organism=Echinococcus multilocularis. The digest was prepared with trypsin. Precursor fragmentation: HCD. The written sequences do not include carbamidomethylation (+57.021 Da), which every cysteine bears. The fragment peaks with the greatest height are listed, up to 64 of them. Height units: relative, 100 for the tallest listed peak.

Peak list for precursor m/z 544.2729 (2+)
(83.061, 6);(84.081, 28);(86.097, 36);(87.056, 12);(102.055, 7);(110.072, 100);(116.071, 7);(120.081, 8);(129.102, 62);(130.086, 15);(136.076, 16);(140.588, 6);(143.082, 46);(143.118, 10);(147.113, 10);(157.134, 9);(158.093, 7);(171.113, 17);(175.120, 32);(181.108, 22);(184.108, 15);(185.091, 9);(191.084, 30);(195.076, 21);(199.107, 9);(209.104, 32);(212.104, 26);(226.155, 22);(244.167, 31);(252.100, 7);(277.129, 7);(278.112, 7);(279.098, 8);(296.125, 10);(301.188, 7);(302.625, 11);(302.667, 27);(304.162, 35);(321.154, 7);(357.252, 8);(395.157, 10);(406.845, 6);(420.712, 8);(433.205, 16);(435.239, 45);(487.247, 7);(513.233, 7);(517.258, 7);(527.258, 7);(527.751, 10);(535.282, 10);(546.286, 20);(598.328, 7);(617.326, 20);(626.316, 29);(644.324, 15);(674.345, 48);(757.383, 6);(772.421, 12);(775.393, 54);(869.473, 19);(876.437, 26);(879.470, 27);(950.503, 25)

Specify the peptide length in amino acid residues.
Number of residues: 10.

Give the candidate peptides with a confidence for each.
1. NPTTGALEER - 99%

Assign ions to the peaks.
y7 (775.393) | y6 (674.345) | imm L/I (86.097) | y2 (304.162) | y1 (175.120) | b2 (212.104) | y8 (876.437) | b2-NH3 (195.076) | y4 (546.286) | y5 (617.326) | y3 (433.205) | a2 (184.108) | a1 (87.056) | b3-NH3 (296.125) | y9++ (487.247) | y1-NH3 (158.093) | imm E (102.055) | y7-H2O (757.383)

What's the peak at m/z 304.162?
Ion: y2. m/z: 304.162. Corresponds to the last 2 residues (ER), charge 1+.